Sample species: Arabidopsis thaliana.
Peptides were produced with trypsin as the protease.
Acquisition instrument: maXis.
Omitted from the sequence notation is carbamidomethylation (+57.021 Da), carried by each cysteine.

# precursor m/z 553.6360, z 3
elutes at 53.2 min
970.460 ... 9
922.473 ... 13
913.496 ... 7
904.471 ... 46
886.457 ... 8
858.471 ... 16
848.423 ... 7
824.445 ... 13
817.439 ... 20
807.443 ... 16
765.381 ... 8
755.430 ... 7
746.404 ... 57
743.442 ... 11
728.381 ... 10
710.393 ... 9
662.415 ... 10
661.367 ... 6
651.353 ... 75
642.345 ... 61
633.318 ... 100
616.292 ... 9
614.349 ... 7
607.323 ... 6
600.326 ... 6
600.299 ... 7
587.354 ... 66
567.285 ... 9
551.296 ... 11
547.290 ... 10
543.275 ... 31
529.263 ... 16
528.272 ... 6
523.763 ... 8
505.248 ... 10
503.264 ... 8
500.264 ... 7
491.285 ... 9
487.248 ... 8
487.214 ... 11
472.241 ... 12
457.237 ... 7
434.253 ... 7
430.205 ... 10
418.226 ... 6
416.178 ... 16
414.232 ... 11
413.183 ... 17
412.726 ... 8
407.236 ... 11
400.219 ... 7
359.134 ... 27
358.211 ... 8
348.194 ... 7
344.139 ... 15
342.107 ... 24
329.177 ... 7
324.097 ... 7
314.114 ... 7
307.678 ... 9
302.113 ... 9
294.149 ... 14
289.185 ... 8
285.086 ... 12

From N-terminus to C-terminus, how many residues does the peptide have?
A total of 16 residues.

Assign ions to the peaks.
289.19: y3+
400.22: y4-H2O+
412.73: b8-H2O++
414.23: b4+
416.18: internal-SQEA
418.23: y4+
472.24: internal-KDEV
528.27: y5-H2O+
529.26: y5-NH3+
543.28: b5+
614.35: a6+
616.29: y6-NH3+
633.32: y6+
642.35: b6+
746.40: y7+
755.43: b7+
817.44: y8+
824.45: b8-H2O+
886.46: y9-H2O+
904.47: y9+
913.50: b9+

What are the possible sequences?
GLKDEVLSALSQEAAK
Estimated confidence: very high
Other contenders: none

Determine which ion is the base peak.
m/z 633.318 is identified as y6+, representing the last 6 residues (SQEAAK), charge 1+.

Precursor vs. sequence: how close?
The mass error is -1.5 ppm, as the calculated m/z is 553.6368.

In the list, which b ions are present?
b4, b5, b6, b7 and b9.

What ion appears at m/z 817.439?
For m/z 817.439, the assignment is y8+: the last 8 residues (ALSQEAAK), charge 1+.